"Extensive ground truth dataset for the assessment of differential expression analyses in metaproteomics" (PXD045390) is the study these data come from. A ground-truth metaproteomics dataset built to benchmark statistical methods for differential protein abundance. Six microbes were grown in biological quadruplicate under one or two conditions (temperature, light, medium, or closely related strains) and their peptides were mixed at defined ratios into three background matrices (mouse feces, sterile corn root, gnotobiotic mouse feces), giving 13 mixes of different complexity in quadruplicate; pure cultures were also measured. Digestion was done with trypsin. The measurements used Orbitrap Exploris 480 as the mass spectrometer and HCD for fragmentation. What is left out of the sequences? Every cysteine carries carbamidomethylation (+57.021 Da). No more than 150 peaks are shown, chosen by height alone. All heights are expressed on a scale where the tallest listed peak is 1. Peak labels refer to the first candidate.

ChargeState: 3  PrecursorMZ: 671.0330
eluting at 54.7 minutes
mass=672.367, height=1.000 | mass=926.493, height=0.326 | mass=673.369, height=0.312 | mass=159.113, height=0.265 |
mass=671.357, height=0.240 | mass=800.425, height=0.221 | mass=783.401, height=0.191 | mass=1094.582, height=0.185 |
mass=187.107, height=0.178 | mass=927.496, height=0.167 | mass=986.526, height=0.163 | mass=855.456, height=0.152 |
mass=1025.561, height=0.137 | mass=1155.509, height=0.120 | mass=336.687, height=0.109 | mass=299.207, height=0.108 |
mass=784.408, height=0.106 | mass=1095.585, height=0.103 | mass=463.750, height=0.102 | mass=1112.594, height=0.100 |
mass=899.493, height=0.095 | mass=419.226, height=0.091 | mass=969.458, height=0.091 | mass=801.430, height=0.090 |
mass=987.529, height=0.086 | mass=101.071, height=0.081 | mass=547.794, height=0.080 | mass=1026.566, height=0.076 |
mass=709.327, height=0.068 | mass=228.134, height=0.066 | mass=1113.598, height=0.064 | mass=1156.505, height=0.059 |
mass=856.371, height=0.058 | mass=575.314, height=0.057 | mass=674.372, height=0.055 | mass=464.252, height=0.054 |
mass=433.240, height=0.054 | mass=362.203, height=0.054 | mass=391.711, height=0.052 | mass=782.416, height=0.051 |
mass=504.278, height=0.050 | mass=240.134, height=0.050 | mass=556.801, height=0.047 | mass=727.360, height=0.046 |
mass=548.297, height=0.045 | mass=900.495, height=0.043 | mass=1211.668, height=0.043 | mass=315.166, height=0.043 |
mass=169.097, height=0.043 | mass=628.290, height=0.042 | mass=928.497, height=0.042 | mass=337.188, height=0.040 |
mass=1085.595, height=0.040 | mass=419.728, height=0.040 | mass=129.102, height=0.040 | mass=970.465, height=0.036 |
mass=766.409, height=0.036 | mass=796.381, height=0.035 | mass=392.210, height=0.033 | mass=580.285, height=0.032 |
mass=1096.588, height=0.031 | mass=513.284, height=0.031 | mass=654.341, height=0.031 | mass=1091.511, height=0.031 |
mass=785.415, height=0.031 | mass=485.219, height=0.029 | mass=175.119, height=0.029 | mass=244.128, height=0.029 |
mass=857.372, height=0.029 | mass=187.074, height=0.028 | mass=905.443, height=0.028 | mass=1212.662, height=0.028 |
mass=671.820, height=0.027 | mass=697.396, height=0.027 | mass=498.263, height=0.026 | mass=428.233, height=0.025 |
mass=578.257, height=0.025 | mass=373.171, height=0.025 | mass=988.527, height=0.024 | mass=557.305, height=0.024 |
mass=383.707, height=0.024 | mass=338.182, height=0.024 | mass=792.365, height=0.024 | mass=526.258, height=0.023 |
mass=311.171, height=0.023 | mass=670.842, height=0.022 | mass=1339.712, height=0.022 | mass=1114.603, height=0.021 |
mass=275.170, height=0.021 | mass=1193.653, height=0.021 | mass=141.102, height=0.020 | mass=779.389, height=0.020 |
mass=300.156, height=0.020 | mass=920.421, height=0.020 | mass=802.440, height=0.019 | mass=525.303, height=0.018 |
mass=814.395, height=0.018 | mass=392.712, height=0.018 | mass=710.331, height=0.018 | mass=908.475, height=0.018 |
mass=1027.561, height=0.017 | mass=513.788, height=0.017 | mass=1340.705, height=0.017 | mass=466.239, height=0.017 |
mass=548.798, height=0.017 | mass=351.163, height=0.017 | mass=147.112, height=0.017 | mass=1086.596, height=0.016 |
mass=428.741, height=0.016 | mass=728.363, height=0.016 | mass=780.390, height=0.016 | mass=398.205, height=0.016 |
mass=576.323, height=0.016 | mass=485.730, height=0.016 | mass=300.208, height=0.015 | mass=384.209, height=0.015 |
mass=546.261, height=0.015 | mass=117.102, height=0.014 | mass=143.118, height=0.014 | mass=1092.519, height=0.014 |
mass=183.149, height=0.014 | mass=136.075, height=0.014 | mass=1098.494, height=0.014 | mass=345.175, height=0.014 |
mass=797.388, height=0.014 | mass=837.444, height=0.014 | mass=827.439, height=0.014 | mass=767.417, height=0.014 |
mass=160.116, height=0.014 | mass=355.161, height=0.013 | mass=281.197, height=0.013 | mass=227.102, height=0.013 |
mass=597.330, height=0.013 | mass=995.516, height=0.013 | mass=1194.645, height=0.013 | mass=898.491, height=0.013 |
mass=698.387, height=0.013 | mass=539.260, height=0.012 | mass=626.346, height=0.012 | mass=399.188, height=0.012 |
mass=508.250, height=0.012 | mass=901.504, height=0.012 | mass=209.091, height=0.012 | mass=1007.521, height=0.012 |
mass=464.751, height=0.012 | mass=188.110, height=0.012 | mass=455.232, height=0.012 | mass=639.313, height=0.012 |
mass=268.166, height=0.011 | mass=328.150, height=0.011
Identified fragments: 147.11 is y_1 +K; 275.17 is y_3 +GA; 362.20 is y_4 +S; 433.24 is y_5 +A; 504.28 is y_6 +A; 575.31 is y_7 +A; 336.69 is y_8++ +P; 800.43 is y_9 +Q; 899.49 is y_10 +V; 986.53 is y_11 +S; 1085.60 is y_12 +V; 299.21 is b_3 +KAV; 525.30 is b_5 +PE; 626.35 is b_6 +T; 855.46 is b_9 +ASA; 428.23 is b_9++; 926.49 is b_10 +A; 463.75 is b_10++; 1025.56 is b_11 +V; 513.28 is b_11++; 1112.59 is b_12 +S; 556.80 is b_12++; 1211.67 is b_13 +V; 1339.71 is b_14 +Q; 129.10 is y_1-H2O; 345.18 is y_4-NH3; 244.13 is y_6-NH3++; 782.42 is y_9-H2O; 783.40 is y_9-NH3; 391.71 is y_9-H2O++; 281.20 is b_3-H2O; 141.10 is b_3-H2O++; 766.41 is b_8-H2O; 383.71 is b_8-H2O++; 837.44 is b_9-H2O; 419.23 is b_9-H2O++; 908.48 is b_10-H2O; 455.23 is b_10-NH3++; 1094.58 is b_12-H2O; 547.79 is b_12-H2O++; 1193.65 is b_13-H2O; 597.33 is b_13-H2O++; 169.10 is internal-PA; 209.09 is internal-PE-H2O; 227.10 is internal-PE; 228.13 is internal-VQ; 240.13 is internal-PAA; 268.17 is internal-AVP; 311.17 is internal-PAAA; 315.17 is internal-SVQ; 328.15 is internal-PET; 398.21 is internal-PAAAS; 399.19 is internal-PETA; 101.07 is imm Q; 300.21 is b_3 M+1; 337.19 is y_8++ M+1; 384.21 is b_8-H2O++ M+1; 392.21 is y_9-H2O++ M+1; 392.71 is y_9-H2O++ M+2; 419.73 is b_9-H2O++ M+1; 464.25 is b_10++ M+1; 464.75 is b_10++ M+2; 513.79 is b_11++ M+1; 548.30 is b_12-H2O++ M+1; 548.80 is b_12-H2O++ M+2; 557.31 is b_12++ M+1; 576.32 is y_7 M+1; 767.42 is b_8-H2O M+1; 784.41 is y_9-NH3 M+1; 785.42 is y_9-NH3 M+2; 801.43 is y_9 M+1; 802.44 is y_9 M+2; 900.50 is y_10 M+1; 901.50 is y_10 M+2; 927.50 is b_10 M+1; 928.50 is b_10 M+2; 987.53 is y_11 M+1; 988.53 is y_11 M+2; 1026.57 is b_11 M+1; 1027.56 is b_11 M+2; 1086.60 is y_12 M+1; 1095.59 is b_12-H2O M+1; 1096.59 is b_12-H2O M+2; 1113.60 is b_12 M+1; 1114.60 is b_12 M+2; 1212.66 is b_13 M+1; 1340.71 is b_14 M+1
Best hit: KAVPETASAAVSVQPAAASGAK
Confidence: confident, 99%
Monoisotopic mass: 2010.0746 Da
Explained intensity: 57%
Bonds covered: 15 of 21
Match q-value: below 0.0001
Observed mass: 2010.077 Da
Another precursor seems to contribute: SVGELM[Oxidation]ENQYR, 2+, precursor 671.31. Ions: 175.12 is y_1; 187.11 is b_2; 338.18 is y_2; 373.17 is b_4; 466.24 is y_3; 580.29 is y_4; 709.33 is y_5; 1098.49 is y_8; 1155.51 is y_9